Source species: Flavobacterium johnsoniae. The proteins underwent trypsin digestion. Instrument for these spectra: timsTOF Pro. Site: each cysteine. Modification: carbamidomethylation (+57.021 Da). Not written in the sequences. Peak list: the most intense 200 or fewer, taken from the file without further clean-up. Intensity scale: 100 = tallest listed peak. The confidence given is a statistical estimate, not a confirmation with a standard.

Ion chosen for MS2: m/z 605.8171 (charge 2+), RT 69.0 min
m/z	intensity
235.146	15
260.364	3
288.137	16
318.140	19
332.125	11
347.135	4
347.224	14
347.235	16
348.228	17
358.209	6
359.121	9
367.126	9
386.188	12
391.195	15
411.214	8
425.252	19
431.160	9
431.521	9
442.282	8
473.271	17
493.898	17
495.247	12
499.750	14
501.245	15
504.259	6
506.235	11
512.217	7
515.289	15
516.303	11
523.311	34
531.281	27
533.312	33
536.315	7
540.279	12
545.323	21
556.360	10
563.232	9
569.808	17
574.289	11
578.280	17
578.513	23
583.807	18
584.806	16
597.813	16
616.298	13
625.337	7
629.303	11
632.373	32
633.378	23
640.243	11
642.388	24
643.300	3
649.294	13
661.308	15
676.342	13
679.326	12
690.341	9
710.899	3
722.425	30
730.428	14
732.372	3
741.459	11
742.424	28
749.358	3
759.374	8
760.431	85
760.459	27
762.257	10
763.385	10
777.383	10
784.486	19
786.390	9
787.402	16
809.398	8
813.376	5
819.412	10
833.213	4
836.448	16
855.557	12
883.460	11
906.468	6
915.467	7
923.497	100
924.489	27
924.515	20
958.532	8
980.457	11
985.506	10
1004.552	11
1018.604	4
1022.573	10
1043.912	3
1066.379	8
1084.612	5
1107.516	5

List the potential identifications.
GMVYQVWSLK (99%)

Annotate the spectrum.
347.224 y(3), 533.312 y(4), 632.373 y(5), 760.431 y(6), 923.497 y(7), 1022.573 y(8), 288.137 b(3), 515.289 y(4)-H2O, 742.424 y(6)-H2O, 906.468 y(7)-NH3, 1004.552 y(8)-H2O, 661.308 b(6)-NH3, 391.195 int VYQ, 501.245 int QVWS, 633.378 y(5) M+1